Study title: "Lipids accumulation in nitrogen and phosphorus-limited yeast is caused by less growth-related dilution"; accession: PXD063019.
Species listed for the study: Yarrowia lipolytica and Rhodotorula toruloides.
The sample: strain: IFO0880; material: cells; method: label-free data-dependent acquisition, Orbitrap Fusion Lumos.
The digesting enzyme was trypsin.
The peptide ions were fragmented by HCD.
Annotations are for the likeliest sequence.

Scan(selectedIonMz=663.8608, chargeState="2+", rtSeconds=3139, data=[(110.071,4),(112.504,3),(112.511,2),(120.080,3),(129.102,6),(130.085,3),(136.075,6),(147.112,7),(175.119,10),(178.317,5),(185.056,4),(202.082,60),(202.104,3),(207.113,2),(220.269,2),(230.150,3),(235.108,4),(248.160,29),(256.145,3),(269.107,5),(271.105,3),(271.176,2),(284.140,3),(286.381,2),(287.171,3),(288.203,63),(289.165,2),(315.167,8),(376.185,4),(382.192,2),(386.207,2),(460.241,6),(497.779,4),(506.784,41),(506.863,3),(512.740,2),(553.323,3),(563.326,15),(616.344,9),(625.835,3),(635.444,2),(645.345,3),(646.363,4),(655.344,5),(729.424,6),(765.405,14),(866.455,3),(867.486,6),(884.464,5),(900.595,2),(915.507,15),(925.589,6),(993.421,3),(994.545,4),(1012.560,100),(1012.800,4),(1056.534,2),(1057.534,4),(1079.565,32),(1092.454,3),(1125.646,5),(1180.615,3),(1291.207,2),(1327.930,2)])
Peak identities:
147.112 → y(1)
248.160 → y(2)
460.241 → y(4)
616.344 → y(5)
729.424 → y(6)
915.507 → y(7)
1012.560 → y(8)
506.784 → y(8)^2+
1125.646 → y(9)
563.326 → y(9)^2+
202.082 → b(2)
315.167 → b(3)
867.486 → b(7)
1079.565 → b(9)
1180.615 → b(10)
129.102 → y(1)-H2O
130.085 → y(1)-NH3
230.150 → y(2)-H2O
994.545 → y(8)-H2O
497.779 → y(8)-H2O^2+
185.056 → b(2)-NH3
287.171 → a(3)
655.344 → p-NH3^2+
256.145 → internal PW-CO
284.140 → internal PW
553.323 → internal PWLR
765.405 → internal PWLRPD
Best candidate: SNLPWLRPDTK [very strong, 99%]
Calculated monoisotopic mass: 1325.7092 Da
Mass error: -1.6 ppm
Matched intensity: 69%
Bond coverage: 8 of 10
Order taken from the database: S1-N2, P8-D9